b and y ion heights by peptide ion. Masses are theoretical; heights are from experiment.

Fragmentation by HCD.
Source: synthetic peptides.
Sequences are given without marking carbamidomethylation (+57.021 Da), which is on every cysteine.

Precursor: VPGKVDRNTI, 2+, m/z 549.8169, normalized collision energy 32
197.128 3 b(2)
382.245 4 b(4)
423.246 5 y(7)^2
451.756 7 y(8)^2
481.313 1 b(5)
484.270 3 b(9)^2
500.283 100 y(9)^2
503.294 4 y(4)
618.321 10 y(5)
717.389 21 y(6)
845.484 5 y(7)
902.505 26 y(8)
999.558 10 y(9)

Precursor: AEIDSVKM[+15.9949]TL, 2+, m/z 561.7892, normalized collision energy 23
132.102 9 y(1)
201.087 100 b(2)
233.150 19 y(2)
314.171 21 b(3)
380.185 6 y(3)
429.198 14 b(4)
445.718 7 b(8)^2
461.749 38 y(8)^2
496.242 24 b(9)^2
508.280 30 y(4)
516.230 6 b(5)
526.271 4 y(9)^2
607.348 12 y(5)
615.298 9 b(6)
694.380 32 y(6)
743.393 5 b(7)
809.407 69 y(7)
890.429 16 b(8)
922.491 59 y(8)
991.477 15 b(9)
1051.534 2 y(9)

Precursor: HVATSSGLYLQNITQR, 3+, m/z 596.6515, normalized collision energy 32
175.119 16 y(1)
237.135 17 b(2)
303.178 10 y(2)
308.172 4 b(3)
320.656 2 b(7)^2
377.198 6 b(8)^2
380.209 4 y(6)^2
404.225 50 y(3)
409.219 4 b(4)
436.751 2 y(7)^2
458.730 8 b(9)^2
496.251 3 b(5)
515.272 3 b(10)^2
517.309 23 y(4)
583.283 4 b(6)
631.352 74 y(5)
636.323 3 b(12)^2
640.305 53 b(7)
692.865 2 b(13)^2
743.388 10 b(14)^2
753.389 100 b(8)
759.411 94 y(6)
872.495 47 y(7)
916.452 57 b(9)
1029.536 7 b(10)
1035.558 16 y(8)
1148.642 1 y(9)
1157.595 3 b(11)
1271.638 2 b(12)

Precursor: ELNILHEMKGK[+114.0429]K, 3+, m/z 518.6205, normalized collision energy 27
147.113 9 y(1)
243.134 10 b(2)
287.687 3 y(4)^2
353.207 7 y(5)^2
357.177 5 b(3)
417.729 6 y(6)^2
446.272 13 y(3)
470.261 4 b(4)
486.258 35 y(7)^2
542.800 78 y(8)^2
574.367 6 y(4)
599.342 33 y(9)^2
656.364 100 y(10)^2
704.374 5 b(11)^2
705.408 6 y(5)
712.906 9 y(11)^2
834.450 8 y(6)
971.509 5 y(7)
1084.593 2 y(8)

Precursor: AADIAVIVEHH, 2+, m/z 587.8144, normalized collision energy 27
143.081 14 b(2)
156.077 15 y(1)
258.108 79 b(3)
293.136 15 y(2)
371.193 37 b(4)
402.722 5 y(7)^2
422.178 18 y(3)
442.230 41 b(5)
459.264 10 y(8)^2
516.777 18 y(9)^2
521.247 42 y(4)
541.298 29 b(6)
552.296 6 y(10)^2
634.331 77 y(5)
654.382 7 b(7)
733.399 72 y(6)
753.451 2 b(8)
804.436 100 y(7)
917.520 10 y(8)
1019.552 3 b(10)
1032.547 13 y(9)

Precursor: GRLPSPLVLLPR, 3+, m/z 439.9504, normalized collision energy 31
175.119 13 y(1)
214.130 3 b(2)
256.153 4 b(5)^2
272.172 31 y(2)
304.679 30 b(6)^2
327.214 8 b(3)
361.221 10 b(7)^2
385.256 37 y(3)
404.276 2 y(7)^2
410.756 3 b(8)^2
424.267 3 b(4)
498.340 100 y(4)
511.299 59 b(5)
597.408 83 y(5)
608.352 1 b(6)
710.492 17 y(6)
721.436 53 b(7)
807.545 3 y(7)
820.504 14 b(8)
933.588 2 b(9)

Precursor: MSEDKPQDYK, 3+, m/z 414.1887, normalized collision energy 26
147.113 13 y(1)
219.080 6 b(2)
310.176 58 y(2)
325.661 1 y(5)^2
389.708 4 y(6)^2
425.203 5 y(3)
447.222 14 y(7)^2
511.743 9 y(8)^2
553.262 2 y(4)
555.259 100 y(9)^2
650.314 39 y(5)
778.409 6 y(6)
893.436 11 y(7)

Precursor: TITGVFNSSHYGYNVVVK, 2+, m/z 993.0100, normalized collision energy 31
147.113 47 y(1)
215.139 88 b(2)
246.181 76 y(2)
316.187 16 b(3)
345.250 42 y(3)
373.208 41 b(4)
683.841 14 y(12)^2
714.333 26 b(13)^2
757.375 71 y(13)^2
771.355 31 b(14)^2
778.446 36 y(7)
806.910 15 y(14)^2
820.889 37 b(15)^2
835.420 54 y(15)^2
885.944 73 y(16)^2
941.509 51 y(8)
1044.511 27 b(10)
1078.568 53 y(9)
1165.600 44 y(10)
1252.632 42 y(11)
1366.675 49 y(12)
1427.659 16 b(13)
1513.743 100 y(13)
1541.702 23 b(14)
1612.812 16 y(14)
1640.770 38 b(15)
1739.839 29 b(16)
1770.881 28 y(16)

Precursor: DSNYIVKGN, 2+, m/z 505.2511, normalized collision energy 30
133.061 9 y(1)
190.082 6 y(2)
203.066 22 b(2)
317.109 29 b(3)
318.177 80 y(3)
417.246 100 y(4)
480.173 22 b(4)
530.330 83 y(5)
693.393 39 y(6)
807.436 15 y(7)

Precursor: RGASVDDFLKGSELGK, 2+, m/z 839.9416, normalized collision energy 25
147.113 21 y(1)
204.134 19 y(2)
214.130 10 b(2)
317.218 42 y(3)
446.261 32 y(4)
533.293 13 y(5)
586.294 62 b(6)
590.314 74 y(6)
617.315 11 b(12)^2
681.836 26 b(13)^2
701.321 100 b(7)
718.409 24 y(7)
738.378 52 b(14)^2
766.889 32 b(15)^2
848.390 13 b(8)
961.474 65 b(9)
978.562 42 y(9)
1089.569 57 b(10)
1093.589 41 y(10)
1146.590 11 b(11)
1233.622 17 b(12)
1362.665 34 b(13)